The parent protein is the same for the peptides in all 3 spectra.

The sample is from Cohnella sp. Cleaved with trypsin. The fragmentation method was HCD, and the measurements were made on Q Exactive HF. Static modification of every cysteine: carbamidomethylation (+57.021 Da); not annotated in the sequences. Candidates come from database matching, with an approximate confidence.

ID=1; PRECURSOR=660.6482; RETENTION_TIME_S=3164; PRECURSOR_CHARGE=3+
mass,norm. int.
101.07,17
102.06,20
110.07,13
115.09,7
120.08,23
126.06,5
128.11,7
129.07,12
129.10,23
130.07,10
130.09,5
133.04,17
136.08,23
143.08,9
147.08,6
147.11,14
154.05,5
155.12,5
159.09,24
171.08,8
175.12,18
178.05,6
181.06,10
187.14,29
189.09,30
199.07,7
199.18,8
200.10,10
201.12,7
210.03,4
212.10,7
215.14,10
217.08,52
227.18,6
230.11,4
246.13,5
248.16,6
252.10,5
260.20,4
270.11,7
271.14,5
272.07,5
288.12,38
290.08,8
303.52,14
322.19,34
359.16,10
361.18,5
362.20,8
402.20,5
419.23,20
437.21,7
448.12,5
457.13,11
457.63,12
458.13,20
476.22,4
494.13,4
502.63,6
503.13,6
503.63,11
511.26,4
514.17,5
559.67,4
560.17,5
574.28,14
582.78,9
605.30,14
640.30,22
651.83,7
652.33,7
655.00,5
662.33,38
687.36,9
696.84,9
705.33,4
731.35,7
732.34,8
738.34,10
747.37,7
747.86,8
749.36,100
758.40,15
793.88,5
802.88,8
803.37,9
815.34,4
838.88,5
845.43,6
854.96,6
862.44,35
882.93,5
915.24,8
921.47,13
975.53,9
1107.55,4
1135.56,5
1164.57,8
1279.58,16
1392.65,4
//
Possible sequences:
- SEAAQTLDGWYALHDFR | 0.99
Annotation: 101.07 [imm. Q] | 102.06 [imm. E] | 110.07 [imm. H] | 120.08 [imm. F] | 136.08 [imm. Y] | 159.09 [imm. W] | 175.12 [y1] | 189.09 [a2] | 199.07 [b2-H2O] | 217.08 [b2] | 270.11 [b3-H2O] | 271.14 [int. AAQ] | 288.12 [b3] | 322.19 [y2] | 359.16 [b4] | 437.21 [y3] | 574.28 [y4] | 582.78 [y9²⁺] | 640.30 [y10²⁺] | 687.36 [y5] | 696.84 [y11²⁺] | 738.34 [y12-H2O²⁺] | 747.37 [y12²⁺] | 758.40 [y6] | 802.88 [y13-NH3²⁺] | 921.47 [y7] | 1107.55 [y8] | 1164.57 [y9] | 1279.58 [y10] | 1392.65 [y11]

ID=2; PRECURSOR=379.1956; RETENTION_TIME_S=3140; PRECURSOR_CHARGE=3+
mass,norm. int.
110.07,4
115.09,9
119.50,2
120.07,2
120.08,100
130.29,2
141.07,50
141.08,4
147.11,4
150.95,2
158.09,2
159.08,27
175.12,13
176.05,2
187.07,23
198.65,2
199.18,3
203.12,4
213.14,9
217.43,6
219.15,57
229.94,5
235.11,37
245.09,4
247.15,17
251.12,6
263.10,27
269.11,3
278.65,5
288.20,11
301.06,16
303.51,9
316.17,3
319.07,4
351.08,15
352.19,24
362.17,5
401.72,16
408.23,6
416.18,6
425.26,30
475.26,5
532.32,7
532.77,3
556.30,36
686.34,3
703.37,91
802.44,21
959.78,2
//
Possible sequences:
- ADFVFMHLR | 0.99
Annotation: 110.07 [imm. H] | 120.08 [imm. F] | 158.09 [y1-NH3] | 159.08 [a2] | 175.12 [y1] | 187.07 [b2] | 213.14 [y3²⁺] | 219.15 [int. FV-CO] | 235.11 [int. DF-CO] | 247.15 [int. FV] | 263.10 [int. DF] | 269.11 [int. MH] | 278.65 [y4²⁺] | 288.20 [y2] | 352.19 [y5²⁺] | 362.17 [int. DFV] | 401.72 [y6²⁺] | 408.23 [y3-NH3] | 416.18 [int. FMH] | 425.26 [y3] | 475.26 [y7²⁺] | 532.77 [y8²⁺] | 556.30 [y4] | 686.34 [y5-NH3] | 703.37 [y5] | 802.44 [y6]

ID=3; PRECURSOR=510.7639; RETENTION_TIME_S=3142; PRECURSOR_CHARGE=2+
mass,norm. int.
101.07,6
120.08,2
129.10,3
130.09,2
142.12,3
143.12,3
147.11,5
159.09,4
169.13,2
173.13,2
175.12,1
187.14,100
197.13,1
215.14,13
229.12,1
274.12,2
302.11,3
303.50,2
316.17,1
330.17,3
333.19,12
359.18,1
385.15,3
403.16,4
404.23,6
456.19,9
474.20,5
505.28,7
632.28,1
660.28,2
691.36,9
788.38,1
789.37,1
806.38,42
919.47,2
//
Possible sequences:
- TIDWTAWK | 0.99
Annotation: 129.10 [y1-H2O] | 130.09 [y1-NH3] | 147.11 [y1] | 159.09 [imm. W] | 187.14 [a2] | 197.13 [b2-H2O] | 215.14 [b2] | 229.12 [int. ID] | 274.12 [int. DW-CO] | 302.11 [int. DW] | 316.17 [y2-NH3] | 330.17 [b3] | 333.19 [y2] | 385.15 [int. DWT-H2O] | 403.16 [int. DWT] | 404.23 [y3] | 474.20 [int. DWTA] | 505.28 [y4] | 691.36 [y5] | 788.38 [y6-H2O] | 806.38 [y6] | 919.47 [y7]

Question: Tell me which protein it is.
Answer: Coproheme decarboxylase (chdC, A0ABT6TBU5, Cohnella hashimotonis).

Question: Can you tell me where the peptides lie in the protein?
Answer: SEAAQTLDGWYALHDFR (2-18), TIDWTAWK (19-26), ADFVFMHLR (68-76).

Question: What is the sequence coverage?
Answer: Residues covered: 34; residues in the protein: 248; coverage: 14%.